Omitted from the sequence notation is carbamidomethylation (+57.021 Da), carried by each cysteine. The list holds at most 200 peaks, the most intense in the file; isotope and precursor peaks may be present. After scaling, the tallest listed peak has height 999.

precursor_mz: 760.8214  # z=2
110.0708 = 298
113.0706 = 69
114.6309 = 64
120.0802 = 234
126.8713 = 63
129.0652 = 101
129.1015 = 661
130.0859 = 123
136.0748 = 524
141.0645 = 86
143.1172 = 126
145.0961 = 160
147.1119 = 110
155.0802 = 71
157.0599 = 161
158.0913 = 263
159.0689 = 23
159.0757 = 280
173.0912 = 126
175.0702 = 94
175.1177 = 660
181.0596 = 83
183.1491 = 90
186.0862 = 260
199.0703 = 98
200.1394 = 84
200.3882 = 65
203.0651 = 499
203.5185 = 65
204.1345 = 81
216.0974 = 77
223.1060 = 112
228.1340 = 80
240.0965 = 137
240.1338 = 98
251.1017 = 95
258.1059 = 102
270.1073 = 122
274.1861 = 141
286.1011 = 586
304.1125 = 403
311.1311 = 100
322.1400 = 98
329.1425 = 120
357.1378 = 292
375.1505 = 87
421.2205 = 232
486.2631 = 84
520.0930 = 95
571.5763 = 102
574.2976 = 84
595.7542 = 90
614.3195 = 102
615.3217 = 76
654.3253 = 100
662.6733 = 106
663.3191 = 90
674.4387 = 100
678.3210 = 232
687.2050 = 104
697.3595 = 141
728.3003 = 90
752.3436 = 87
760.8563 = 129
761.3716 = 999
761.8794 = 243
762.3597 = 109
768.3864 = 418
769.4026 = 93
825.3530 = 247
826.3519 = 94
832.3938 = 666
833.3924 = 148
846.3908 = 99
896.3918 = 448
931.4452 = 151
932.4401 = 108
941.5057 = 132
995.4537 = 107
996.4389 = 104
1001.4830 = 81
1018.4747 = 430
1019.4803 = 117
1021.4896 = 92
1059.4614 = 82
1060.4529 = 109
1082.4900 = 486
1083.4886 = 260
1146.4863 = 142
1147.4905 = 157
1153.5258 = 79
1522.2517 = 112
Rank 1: SDTASYAM(+15.99)QEM(+15.99)VR - 99%
Error: -0.0 ppm | Explained intensity: 44% | Backbone bonds with an ion: 10 of 12
Ion assignments:
* 136.0748 = Y immonium
* 158.0913 = y1-NH3
* 175.0702 = a2
* 175.1177 = y1
* 203.0651 = b2
* 274.1861 = y2
* 286.1011 = b3-H2O
* 304.1125 = b3
* 322.1400 = ASY internal
* 357.1378 = b4-H2O
* 375.1505 = b4
* 421.2205 = y3
* 486.2631 = y4-CH4SO
* 614.3195 = y5-CH4SO
* 615.3217 = y5-CH4SO 13C
* 678.3210 = y5
* 825.3530 = y6
* 826.3519 = y6 13C
* 832.3938 = y7-CH4SO
* 833.3924 = y7-CH4SO 13C
* 896.3918 = y7
* 995.4537 = y8-CH4SO
* 1059.4614 = y8
* 1082.4900 = y9-CH4SO
* 1083.4886 = y9-CH4SO 13C
* 1146.4863 = y9
* 1147.4905 = y9 13C
* 1153.5258 = y10-CH4SO

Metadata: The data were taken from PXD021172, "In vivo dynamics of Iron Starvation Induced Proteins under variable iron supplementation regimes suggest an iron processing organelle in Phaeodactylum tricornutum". The sample was obtained from Phaeodactylum tricornutum. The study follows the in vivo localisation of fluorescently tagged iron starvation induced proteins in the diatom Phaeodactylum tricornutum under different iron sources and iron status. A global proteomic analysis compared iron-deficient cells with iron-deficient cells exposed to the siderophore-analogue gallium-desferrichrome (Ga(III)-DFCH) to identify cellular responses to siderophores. Sample details: material: cells. The digestion used trypsin. MS instrument: Q Exactive Plus.